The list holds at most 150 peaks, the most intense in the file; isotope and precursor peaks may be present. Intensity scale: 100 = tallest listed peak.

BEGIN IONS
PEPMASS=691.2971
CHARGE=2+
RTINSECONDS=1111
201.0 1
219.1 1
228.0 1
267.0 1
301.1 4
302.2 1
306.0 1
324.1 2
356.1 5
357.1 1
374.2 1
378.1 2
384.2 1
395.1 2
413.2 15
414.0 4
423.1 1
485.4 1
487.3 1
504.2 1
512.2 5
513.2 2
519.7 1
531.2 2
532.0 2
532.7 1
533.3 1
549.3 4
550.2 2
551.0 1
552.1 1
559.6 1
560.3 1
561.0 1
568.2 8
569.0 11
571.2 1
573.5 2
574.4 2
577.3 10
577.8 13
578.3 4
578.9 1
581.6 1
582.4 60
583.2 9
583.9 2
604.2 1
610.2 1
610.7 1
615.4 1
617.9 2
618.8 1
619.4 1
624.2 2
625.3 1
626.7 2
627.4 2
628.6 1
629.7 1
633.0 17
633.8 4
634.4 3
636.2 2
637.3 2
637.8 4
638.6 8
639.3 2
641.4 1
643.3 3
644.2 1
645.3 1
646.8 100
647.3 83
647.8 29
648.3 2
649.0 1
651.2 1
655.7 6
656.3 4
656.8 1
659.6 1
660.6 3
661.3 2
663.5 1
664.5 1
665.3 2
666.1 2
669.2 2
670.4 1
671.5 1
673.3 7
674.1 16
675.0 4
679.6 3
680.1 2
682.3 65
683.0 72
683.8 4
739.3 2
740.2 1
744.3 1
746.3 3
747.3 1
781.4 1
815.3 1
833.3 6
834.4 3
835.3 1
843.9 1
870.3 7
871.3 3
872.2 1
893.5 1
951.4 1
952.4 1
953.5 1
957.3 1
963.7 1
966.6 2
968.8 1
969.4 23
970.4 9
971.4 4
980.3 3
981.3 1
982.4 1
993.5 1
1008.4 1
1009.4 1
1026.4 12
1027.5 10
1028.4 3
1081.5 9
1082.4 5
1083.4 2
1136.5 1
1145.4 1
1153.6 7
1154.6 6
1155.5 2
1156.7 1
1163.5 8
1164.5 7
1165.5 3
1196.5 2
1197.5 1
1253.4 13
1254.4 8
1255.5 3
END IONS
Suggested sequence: KGDTFSCMVGHEA
Estimated probability: 0.99
Elemental formula: C57H88N16O20S2; Explained intensity: 47%; Protein's organism: Homo sapiens; Peptide ends: one end was not made by the enzyme; Order not shown by the fragments: G2-D3
Identified fragments: 356.1 (y3); 413.2 (y4); 512.2 (y5); 643.3 (y6); 746.3 (y7); 833.3 (y8); 980.3 (y9); 1081.5 (y10); 1253.4 (y12); 627.4 (y12++); 301.1 (b3); 549.3 (b5); 739.3 (b7); 870.3 (b8); 969.4 (b9); 1026.4 (b10); 1163.5 (b11); 582.4 (b11++); 646.8 (b12++); 531.2 (b5-H2O); 682.3 (parent-H2O++); 357.1 (y3 13C); 414.0 (y4 13C); 513.2 (y5 13C); 644.2 (y6 13C); 740.2 (b7 13C); 747.3 (y7 13C); 834.4 (y8 13C); 871.3 (b8 13C); 970.4 (b9 13C); 981.3 (y9 13C); 1027.5 (b10 13C); 1082.4 (y10 13C); 1164.5 (b11 13C); 1254.4 (y12 13C)

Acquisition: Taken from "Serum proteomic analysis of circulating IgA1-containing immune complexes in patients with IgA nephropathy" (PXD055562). Taxon: Homo sapiens. Protein cleavage by trypsin. MS used: LTQ Orbitrap Velos. Fragment tolerance: 0.5 m/z.